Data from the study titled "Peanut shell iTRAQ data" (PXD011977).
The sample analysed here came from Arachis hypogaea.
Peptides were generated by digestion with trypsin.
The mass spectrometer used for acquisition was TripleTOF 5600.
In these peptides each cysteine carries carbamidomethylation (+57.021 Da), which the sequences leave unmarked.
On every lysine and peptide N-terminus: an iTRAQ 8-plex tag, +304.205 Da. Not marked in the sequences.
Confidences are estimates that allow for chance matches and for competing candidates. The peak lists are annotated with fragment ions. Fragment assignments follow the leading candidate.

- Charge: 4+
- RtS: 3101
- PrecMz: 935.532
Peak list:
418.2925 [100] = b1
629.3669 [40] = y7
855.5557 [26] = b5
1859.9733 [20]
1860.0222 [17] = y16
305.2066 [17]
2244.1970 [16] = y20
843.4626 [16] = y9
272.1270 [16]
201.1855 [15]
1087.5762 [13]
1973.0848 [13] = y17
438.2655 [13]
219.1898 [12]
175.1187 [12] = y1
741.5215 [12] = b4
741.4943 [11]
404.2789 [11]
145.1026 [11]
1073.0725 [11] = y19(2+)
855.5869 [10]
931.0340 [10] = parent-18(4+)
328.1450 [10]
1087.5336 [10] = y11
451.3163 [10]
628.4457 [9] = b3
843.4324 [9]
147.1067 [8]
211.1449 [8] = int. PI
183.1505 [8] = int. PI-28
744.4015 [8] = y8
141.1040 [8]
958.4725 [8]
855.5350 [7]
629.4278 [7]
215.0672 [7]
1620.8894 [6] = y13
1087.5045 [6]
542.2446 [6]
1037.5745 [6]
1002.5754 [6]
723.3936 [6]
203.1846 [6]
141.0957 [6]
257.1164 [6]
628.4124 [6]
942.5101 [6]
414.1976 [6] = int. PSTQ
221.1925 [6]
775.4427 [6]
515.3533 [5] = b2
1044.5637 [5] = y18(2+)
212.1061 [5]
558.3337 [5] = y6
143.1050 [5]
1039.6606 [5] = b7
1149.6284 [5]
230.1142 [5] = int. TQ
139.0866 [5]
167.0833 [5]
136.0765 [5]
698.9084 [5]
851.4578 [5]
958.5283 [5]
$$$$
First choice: IPIINPSTQQVVGDIPAATKEDVDAAVAAAR
Reliability: 99%
Chemical formula: C150[13C]14H276N44[15N]2O52; Theoretical neutral mass: 3738.0777 Da; Explained intensity: 51%; Cleavages seen: 18 of 30; Precursor neutral mass: 3738.099 Da